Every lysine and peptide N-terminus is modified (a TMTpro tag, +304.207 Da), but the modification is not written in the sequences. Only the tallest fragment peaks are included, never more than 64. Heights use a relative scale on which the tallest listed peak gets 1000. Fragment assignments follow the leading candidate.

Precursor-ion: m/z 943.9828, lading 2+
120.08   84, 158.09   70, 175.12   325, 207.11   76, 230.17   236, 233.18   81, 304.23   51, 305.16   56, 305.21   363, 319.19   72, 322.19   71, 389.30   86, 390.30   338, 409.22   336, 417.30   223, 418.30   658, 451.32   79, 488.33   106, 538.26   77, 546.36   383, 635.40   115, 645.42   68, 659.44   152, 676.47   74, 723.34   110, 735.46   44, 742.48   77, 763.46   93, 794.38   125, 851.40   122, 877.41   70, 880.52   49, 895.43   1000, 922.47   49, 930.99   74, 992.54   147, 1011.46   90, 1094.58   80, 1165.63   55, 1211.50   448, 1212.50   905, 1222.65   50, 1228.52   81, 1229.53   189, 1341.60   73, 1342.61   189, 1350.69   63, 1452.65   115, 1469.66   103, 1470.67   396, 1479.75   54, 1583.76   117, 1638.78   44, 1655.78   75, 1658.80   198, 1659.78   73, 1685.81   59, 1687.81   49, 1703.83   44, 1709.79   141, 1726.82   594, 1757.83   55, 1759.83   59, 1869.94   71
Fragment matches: 175.12 y1, 322.19 y2, 409.22 y3, 538.26 y4, 723.34 y6, 794.38 y7, 895.43 y8, 1228.52 y10, 1341.60 y11, 1469.66 y12, 418.30 b1, 546.36 b2, 659.44 b3, 992.54 b5, 158.09 y1-NH3, 305.16 y2-NH3, 877.41 y8-H2O, 1211.50 y10-NH3, 390.30 a1, 120.08 imm. F, 305.21 intact tag
Sequence: LQIW[Dioxidation]DTAGQESFR, 0.90
Formula: C77[13C]7H128N20[15N]2O27; Monoisotopic mass: 1885.9495 Da; Precursor mass error: +0.8 ppm; Explained intensity: 48%; Backbone bonds with an ion: 10 of 12; Precursor neutral mass: 1885.951 Da; Residues whose order the peaks leave open: W4-D5, G8-Q9

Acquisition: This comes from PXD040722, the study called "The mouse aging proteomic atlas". The sample is from Mus musculus. Sample details: strain: C57BL/6J; genotype: wild type; mixed in run: ages 6, 15, 24 and 30 months. Protein digestion was performed with trypsin. MS/MS acquired on Orbitrap Fusion Lumos.